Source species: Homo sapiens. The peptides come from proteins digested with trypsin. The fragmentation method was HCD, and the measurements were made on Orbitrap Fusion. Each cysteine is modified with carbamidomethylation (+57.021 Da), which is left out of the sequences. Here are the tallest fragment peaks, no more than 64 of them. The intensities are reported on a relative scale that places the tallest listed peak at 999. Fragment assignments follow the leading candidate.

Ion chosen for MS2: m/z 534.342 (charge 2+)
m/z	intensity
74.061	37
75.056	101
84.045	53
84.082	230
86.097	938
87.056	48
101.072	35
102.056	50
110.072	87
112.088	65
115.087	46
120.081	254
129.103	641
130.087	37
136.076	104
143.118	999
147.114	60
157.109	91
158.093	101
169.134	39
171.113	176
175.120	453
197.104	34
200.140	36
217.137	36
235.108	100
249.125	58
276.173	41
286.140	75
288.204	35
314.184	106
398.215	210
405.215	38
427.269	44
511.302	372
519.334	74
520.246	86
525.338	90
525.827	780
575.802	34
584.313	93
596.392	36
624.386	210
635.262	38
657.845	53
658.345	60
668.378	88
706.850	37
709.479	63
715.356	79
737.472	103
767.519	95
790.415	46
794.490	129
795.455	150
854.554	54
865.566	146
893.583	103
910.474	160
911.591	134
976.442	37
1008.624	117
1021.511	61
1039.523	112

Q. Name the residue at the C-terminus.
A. That is arginine (R).

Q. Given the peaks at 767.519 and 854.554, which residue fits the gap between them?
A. The match is serine (S): gap 87.035, residue mass 87.032.

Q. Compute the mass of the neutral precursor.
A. 1066.669 Da, which is the difference m/z − 1.00728 multiplied by 2.

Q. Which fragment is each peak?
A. 86.097 is imm L/I; 112.088 is imm R-NH3; 143.118 is internal IG-CO; 157.109 is y1-H2O; 158.093 is y1-NH3; 171.113 is internal IG; 175.120 is y1; 197.104 is b2-NH3; 314.184 is y3-NH3; 398.215 is b4; 427.269 is y4-NH3; 511.302 is b5; 525.338 is parent-H2O^2; 525.827 is parent-NH3^2; 596.392 is a6; 624.386 is b6; 709.479 is a7; 737.472 is b7; 767.519 is y7; 794.490 is b8; 854.554 is y8

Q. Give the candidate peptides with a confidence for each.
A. RGSPLLIGVR
P(correct): 0.99

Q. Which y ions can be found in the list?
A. y1, y7 and y8.

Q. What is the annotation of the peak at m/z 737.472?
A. At m/z 737.472: b7, corresponding to the first 7 residues (RGSPLLI), charge 1+.

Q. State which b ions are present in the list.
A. b4, b5, b6, b7 and b8.

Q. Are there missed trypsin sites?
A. Number missed: 1, directly after R1.